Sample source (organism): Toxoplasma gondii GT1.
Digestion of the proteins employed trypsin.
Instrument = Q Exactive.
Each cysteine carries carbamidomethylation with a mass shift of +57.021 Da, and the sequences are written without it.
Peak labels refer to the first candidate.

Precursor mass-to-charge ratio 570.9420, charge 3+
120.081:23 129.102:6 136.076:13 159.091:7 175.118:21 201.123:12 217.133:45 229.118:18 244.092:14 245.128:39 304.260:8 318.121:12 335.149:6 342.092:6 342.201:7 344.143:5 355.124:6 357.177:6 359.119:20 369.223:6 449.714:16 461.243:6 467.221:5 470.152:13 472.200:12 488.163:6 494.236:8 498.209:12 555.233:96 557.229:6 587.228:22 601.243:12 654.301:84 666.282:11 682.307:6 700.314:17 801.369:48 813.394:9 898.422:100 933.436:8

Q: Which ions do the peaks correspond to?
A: 175.118 (y1+), 335.149 (y2+), 498.209 (y3+), 555.233 (y4+), 654.301 (y5+), 801.369 (y6+), 898.422 (y7+), 449.714 (y7++), 229.118 (b2+), 344.143 (b3+), 472.200 (b4+), 587.228 (b5+), 700.314 (b6+), 813.394 (b7+), 318.121 (y2-NH3+), 682.307 (b6-H2O+), 201.123 (a2+), 217.133 (int(PF-CO)), 244.092 (int(DQ)), 245.128 (int(PF)), 342.201 (int(DLL)), 357.177 (int(QDL)), 359.119 (int(DQD)), 488.163 (int(EDQD)), 120.081 (imm(F)), 136.076 (imm(Y))

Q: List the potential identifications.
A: VEDQDLLPFVGYCR (99%)

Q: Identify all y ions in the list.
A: y1, y2, y3, y4, y5, y6 and y7.

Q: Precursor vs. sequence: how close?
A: The theoretical m/z is 570.9434, which gives an error of -2.4 ppm.

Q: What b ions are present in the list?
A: b2, b3, b4, b5, b6 and b7.